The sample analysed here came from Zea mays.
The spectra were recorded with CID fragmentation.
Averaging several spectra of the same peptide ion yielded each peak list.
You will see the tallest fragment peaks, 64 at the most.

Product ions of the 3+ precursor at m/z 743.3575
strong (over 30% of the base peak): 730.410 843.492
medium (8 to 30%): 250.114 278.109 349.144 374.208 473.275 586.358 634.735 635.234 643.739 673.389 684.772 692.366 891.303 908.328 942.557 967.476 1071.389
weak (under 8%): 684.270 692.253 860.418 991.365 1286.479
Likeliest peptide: NYADNNSEYNTVIGSLVAQR
Confidence in the match: confident
Chemical formula: C94H146N28O35
Monoisotopic mass: 2227.0505 Da
Share of listed intensity explained: 74%
Backbone bonds with an ion: 12 of 19
Order taken from the database: N1-Y2, D4-N6, S7-E8, N10-T11, A18-R20
Interpreted peaks: 250.114 a2; 278.109 b2; 349.144 b3; 374.208 y3; 473.275 y4; 586.358 y5; 673.389 y6; 692.253 b6; 730.410 y7; 843.492 y8; 891.303 b8-NH3; 908.328 b8; 942.557 y9; 1071.389 b9; 1286.479 b11